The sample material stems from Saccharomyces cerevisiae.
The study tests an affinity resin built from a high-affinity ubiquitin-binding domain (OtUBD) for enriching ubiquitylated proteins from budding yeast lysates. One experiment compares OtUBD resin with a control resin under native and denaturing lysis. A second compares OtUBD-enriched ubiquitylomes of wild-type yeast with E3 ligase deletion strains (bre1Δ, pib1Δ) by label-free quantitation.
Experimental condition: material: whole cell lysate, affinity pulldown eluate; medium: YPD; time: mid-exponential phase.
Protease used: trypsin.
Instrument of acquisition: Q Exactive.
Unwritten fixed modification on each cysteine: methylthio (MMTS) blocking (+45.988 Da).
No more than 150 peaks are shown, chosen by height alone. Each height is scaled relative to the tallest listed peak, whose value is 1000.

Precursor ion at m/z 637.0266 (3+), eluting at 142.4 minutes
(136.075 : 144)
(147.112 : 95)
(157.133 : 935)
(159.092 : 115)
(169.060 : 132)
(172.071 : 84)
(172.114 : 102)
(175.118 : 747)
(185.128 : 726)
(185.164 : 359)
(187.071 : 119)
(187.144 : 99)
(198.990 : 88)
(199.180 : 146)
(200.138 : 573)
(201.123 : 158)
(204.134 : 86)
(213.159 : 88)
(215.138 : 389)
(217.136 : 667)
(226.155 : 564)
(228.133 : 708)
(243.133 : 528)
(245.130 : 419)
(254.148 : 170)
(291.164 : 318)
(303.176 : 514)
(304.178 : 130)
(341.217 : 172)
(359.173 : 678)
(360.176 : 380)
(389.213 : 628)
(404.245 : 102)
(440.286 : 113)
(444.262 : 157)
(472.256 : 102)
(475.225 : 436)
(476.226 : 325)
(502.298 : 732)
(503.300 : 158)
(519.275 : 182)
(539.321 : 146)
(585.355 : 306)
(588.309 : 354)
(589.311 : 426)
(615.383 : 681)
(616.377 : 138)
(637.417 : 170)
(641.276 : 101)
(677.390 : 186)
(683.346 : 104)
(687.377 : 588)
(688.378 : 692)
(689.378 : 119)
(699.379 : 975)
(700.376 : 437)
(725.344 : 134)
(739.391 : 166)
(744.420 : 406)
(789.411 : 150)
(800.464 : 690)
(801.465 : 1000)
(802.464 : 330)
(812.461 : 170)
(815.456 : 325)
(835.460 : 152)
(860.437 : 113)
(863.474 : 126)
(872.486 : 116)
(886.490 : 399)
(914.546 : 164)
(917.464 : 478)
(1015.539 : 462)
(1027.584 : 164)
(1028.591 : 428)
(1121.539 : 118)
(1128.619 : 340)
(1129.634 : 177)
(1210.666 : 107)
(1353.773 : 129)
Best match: ALLEEPKLEAAELLVDR
How sure: 0.99
Modifications: none
Bonds covered: 11 of 16
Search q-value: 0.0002
Organism: Saccharomyces cerevisiae
Order taken from the database: A1-L2, L3-E5, P6-K7, V15-D16
Identified fragments: a2 at 157.133 | y1 at 175.118 | b2 at 185.128 | y3 at 389.213 | y4 at 502.298 | y4 iso1 at 503.300 | y5 at 615.383 | y12++ at 677.390 | y6 at 744.420 | b15-H2O++ at 801.465 | y7 at 815.456 | y8 at 886.490 | y9 at 1015.539 | y10 at 1128.619 | y12 at 1353.773